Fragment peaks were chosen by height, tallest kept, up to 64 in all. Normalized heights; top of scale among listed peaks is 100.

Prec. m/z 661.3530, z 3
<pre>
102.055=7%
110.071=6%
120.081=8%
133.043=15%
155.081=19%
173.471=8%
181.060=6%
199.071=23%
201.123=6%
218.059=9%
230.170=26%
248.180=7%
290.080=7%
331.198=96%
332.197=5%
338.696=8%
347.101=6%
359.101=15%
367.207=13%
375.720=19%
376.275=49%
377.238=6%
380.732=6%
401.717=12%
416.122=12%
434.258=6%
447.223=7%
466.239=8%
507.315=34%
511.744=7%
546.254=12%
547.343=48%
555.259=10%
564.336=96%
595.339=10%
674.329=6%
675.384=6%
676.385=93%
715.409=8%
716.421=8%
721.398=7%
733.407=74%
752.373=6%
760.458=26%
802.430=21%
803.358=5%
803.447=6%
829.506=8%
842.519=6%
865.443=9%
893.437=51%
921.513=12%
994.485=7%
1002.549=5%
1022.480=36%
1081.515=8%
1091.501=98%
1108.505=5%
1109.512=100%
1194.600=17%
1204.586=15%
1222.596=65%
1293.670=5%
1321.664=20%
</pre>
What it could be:
1. [TMT6plex]-FGLEGC[Carbamidomethyl]ESLVPGMK[TMT6plex], 99%
Elemental formula: C82[13C]8H146N18[15N]2O25S2 | Theoretical neutral mass: 1981.0419 Da | Error: -2.4 ppm | Share of listed intensity explained: 78% | Bond coverage: 13 of 13 | Measured neutral mass: 1981.037 Da | Stretches of unproven order: none
Annotated peaks: 102.06 = imm E, 120.08 = imm F, 133.04 = imm C(cam), 155.08 = int PG, 201.12 = int SL, 218.06 = int GC[Carbamidomethyl], 230.17 = cleaved tag, 290.08 = int C[Carbamidomethyl]E, 331.20 = y4^2+, 347.10 = int EGC[Carbamidomethyl], 376.28 = y1, 377.24 = b1, 380.73 = y5^2+, 434.26 = b2, 507.32 = y2, 547.34 = b3, 564.34 = y3, 676.39 = b4, 733.41 = b5, 760.46 = y5, 865.44 = a6, 893.44 = b6, 994.49 = a7, 1022.48 = b7, 1081.52 = a8, 1091.50 = b8-H2O, 1109.51 = b8, 1194.60 = a9, 1204.59 = b9-H2O, 1222.60 = b9, 1293.67 = a10, 1321.66 = b10

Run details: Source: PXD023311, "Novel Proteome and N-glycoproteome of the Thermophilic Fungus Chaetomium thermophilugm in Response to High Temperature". Material from Thermochaetoides thermophila was analysed. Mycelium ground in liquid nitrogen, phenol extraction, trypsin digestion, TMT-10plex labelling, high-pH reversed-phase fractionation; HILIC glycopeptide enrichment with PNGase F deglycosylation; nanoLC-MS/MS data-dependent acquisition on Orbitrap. Digestion: trypsin. Spectra were acquired by HCD fragmentation; the instrument was Q Exactive Plus.